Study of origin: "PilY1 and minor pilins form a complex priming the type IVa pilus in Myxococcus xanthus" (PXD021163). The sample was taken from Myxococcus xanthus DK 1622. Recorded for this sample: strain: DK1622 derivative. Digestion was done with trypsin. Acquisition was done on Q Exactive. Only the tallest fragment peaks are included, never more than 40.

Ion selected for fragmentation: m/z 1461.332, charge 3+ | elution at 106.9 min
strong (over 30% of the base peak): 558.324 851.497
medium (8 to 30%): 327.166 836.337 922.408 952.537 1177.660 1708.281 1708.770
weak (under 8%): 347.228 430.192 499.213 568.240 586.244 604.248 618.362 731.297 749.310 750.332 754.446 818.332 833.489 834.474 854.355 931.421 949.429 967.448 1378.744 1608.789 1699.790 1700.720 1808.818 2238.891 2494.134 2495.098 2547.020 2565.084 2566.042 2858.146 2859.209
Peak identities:
327.17,PQT internal
347.23,y3
430.19,b5
499.21,b6-H2O
558.32,y5
586.24,b7-H2O
604.25,b7
618.36,PPVPNL internal
749.31,b8-H2O
754.45,y7
833.49,y8-H2O
834.47,y8-NH3
836.34,b9-H2O
851.50,y8
854.36,b9
949.43,b10-H2O
952.54,y9
967.45,b10
1177.66,y11
1378.74,y13
1608.79,y15
1708.28,y29++
1708.77,y29++ isotope
2494.13,y22
Best hit: DVTGGSSYSIPTEYFFHPDTFYFDDDSNPQTPPVPNLSK
Reliability: 90%
Lower-ranked matches: none close
Formula: C200H277N45O67; Source protein: Lipoprotein (MXAN_3103, Q1D7R7); Residues: 556-594; Order taken from the database: D1-G5, Y8-S9, P11-H17, P18-D24, S27-N28, P29-Q30, P33-V34, P35-N36, L37-K39